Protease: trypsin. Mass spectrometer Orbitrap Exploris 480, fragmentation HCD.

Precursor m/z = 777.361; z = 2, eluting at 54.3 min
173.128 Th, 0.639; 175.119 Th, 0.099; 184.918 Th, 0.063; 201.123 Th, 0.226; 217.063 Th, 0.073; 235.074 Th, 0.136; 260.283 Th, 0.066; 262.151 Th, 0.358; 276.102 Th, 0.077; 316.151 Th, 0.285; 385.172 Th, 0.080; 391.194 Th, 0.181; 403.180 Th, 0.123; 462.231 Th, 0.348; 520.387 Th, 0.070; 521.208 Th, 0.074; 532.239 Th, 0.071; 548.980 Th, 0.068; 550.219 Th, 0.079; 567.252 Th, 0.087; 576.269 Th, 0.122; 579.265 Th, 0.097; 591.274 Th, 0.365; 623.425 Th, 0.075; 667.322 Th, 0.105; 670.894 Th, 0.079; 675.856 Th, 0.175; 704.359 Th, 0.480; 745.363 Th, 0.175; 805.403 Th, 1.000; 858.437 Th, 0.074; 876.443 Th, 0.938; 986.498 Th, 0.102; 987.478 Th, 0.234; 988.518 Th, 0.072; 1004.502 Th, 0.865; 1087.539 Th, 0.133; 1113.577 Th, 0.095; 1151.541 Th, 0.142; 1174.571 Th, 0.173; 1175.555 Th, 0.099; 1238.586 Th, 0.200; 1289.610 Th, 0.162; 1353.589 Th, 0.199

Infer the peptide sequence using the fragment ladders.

The precursor sits at m/z 777.361 with charge 2+, so the neutral mass is 1552.707 Da.

From a start of water plus a proton (19.018), the y ions read from the C-terminal end:
y1 175.119: +156.101 = R
y2 262.151: +87.032 = S
y3 391.194: +129.043 = E
y4 462.231: +71.037 = A
y5 591.274: +129.043 = E
y6 704.359: +113.085 = L/I
y7 805.403: +101.044 = T
y8 876.443: +71.040 = A
y9 1004.502: +128.059 = Q
y10 1151.541: +147.039 = M(+15.99)
y12 1353.589: +202.048 = perhaps D + S (order unknown)
Remainder from the last y ion to MH+: 200.13 = perhaps L/I + S, or T + V (order unknown)

The b ions, taken from the N-terminus, build up from a proton (1.007):
b2 201.123: +200.116 = perhaps L/I + S, or T + V (order unknown)
b3 316.151: +115.028 = D
b4 403.180: +87.029 = S
b5 550.219: +147.039 = M(+15.99)

Partial sequence: <gap 200.116>DSM(ox)QATLEAESR. Leu and Ile weigh the same, so both are written L.

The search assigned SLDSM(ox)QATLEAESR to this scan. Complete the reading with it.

200.116 = SL (calculated 200.116)
Peptide mass: 1552.704 Da (calculated).

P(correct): 0.99
Peaks accounted for: y1 (175.119); y2 (262.151); y3 (391.194); y4 (462.231); y5 (591.274); y6 (704.359); y7 (805.403); y8 (876.443); y9 (1004.502); y10 (1151.541); y10++ (576.269); y12 (1353.589); b2 (201.123); b3 (316.151); b4 (403.180); b5 (550.219); y8-H2O (858.437); y9-H2O (986.498); y9-NH3 (987.478); y10-CH4SO (1087.539); y11-CH4SO (1174.571); b4-H2O (385.172); a2 (173.128); prec-CH4SO++ (745.363); internal SM(ox)-H2O (217.063); internal SM(ox) (235.074); internal M(ox)Q (276.102)